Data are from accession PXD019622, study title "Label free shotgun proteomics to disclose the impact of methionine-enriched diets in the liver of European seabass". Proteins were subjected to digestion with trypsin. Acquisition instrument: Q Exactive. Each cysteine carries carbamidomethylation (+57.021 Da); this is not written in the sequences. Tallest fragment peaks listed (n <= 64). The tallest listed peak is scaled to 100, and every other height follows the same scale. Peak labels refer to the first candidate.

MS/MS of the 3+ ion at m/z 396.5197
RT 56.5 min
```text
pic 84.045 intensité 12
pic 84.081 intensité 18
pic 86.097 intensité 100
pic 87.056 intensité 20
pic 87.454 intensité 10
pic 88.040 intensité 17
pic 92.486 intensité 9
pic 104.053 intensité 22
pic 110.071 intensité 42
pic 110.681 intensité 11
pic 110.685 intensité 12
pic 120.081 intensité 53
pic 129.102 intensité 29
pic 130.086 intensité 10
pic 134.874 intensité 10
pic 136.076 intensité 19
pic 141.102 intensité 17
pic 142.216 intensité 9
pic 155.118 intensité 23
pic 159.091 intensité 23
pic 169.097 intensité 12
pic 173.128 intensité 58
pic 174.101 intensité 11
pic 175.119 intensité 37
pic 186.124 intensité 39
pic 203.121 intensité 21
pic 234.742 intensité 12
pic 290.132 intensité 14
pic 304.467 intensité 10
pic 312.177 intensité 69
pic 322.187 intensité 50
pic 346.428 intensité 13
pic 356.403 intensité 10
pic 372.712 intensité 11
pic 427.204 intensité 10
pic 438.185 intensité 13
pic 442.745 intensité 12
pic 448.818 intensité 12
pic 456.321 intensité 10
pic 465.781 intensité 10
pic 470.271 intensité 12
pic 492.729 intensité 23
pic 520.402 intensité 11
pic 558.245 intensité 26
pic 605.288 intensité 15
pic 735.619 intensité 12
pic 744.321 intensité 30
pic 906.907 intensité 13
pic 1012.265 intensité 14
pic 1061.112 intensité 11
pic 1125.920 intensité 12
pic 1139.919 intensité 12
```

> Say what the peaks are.
175.119 -> y1 +R | 312.177 -> y2 +H | 427.204 -> y3 +D | 558.245 -> y4 +M | 744.321 -> y5 +W | 438.185 -> y6++ +M | 87.056 -> a1 | 186.124 -> a2 | 88.040 -> D immonium | 104.053 -> M immonium | 110.071 -> H immonium | 159.091 -> W immonium

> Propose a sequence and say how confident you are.
NVVMWMDHR, 99%